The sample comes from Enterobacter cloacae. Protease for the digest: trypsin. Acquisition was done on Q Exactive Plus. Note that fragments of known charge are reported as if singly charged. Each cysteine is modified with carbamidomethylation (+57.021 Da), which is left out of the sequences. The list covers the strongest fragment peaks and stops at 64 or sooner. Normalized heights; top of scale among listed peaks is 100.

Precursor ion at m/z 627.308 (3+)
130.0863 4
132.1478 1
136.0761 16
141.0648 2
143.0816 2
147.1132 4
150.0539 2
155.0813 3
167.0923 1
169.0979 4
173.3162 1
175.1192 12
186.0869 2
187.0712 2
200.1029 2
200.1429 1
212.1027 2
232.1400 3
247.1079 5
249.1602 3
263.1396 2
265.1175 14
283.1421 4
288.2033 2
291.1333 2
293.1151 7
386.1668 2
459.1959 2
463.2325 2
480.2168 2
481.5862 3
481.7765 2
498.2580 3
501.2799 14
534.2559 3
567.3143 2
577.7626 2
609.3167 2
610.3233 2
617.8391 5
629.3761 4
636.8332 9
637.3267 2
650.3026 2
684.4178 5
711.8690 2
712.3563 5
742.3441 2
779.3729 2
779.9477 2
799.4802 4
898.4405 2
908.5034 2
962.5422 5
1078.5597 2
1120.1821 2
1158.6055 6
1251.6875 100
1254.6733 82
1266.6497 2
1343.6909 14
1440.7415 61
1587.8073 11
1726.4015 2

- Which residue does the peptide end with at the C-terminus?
  Lysine (K)

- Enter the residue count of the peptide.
  The peptide has 16 residues.

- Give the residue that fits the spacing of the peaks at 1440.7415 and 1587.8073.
  Peak-to-peak difference 147.0658; matches phenylalanine (F), residue mass 147.0684.

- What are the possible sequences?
  EYFPANYSSHGRPNIK
Confidence: 99%

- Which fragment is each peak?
  y1+ 147.1132, y6+ 684.4178, y8+ 908.5034, y10+ 1158.6055, y11++ 636.8332, y12+ 1343.6909, y13+ 1440.7415, y14+ 1587.8073, b2+ 293.1151, y1-NH3+ 130.0863, y13-H2O++ 711.8690, y13-NH3++ 712.3563, a2+ 265.1175, internal PA 169.0979, internal AN 186.0869, internal PN 212.1027, internal PAN 283.1421, Y immonium 136.0761, y11++ M+1 637.3267